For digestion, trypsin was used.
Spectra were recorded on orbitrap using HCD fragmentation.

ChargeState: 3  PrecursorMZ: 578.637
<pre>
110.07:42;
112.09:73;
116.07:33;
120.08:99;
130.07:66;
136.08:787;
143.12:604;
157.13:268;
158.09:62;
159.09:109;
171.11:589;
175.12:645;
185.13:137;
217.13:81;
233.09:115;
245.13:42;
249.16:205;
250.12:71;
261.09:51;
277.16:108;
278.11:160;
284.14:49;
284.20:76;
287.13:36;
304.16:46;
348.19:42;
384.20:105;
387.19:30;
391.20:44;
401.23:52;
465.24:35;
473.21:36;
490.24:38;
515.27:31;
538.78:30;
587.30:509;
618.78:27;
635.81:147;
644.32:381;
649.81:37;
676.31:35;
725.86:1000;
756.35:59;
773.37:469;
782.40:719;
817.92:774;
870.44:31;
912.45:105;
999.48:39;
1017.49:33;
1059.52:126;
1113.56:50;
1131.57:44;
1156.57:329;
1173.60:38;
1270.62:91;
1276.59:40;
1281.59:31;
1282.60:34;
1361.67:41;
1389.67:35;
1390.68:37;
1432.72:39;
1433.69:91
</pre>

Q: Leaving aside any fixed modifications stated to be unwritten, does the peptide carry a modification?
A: No, none to report.

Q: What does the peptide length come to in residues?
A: Length: 13 residues.

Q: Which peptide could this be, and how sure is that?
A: VAIYNPFRPWWER
Match probability: 0.99

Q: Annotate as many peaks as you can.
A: 112.09 immonium R-NH3, 120.08 immonium F, 136.08 immonium Y, 143.12 a2, 157.13 int. AI-CO, 158.09 y1-NH3, 159.09 immonium W, 171.11 b2, 175.12 y1, 185.13 int. AI, 217.13 int. PF-CO, 245.13 int. PF, 249.16 int. IY-CO, 250.12 int. YN-CO, 277.16 int. IY, 278.11 int. YN, 284.14 int. PW, 284.20 b3, 287.13 y2-NH3, 304.16 y2, 348.19 int. AIY, 387.19 y5^2, 391.20 int. IYN, 401.23 int. PFR, 465.24 y6^2, 473.21 y3-NH3, 490.24 y3, 515.27 int. NPFR, 538.78 y7^2, 587.30 y8^2, 635.81 y9-NH3^2, 644.32 y9^2, 725.86 y10^2, 756.35 y5-NH3, 773.37 y5, 782.40 y11^2, 817.92 y12^2, 870.44 int. PFRPWW, 912.45 y6-NH3, 1059.52 y7-NH3, 1156.57 y8-NH3, 1173.60 y8, 1270.62 y9-NH3, 1433.69 y10-NH3

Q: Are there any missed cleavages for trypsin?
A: No missed cleavages.

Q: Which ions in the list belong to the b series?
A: b2 and b3.

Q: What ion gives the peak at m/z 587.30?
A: mz=587.30; ion=y8^2; description=the last 8 residues (PFRPWWER), charge 2+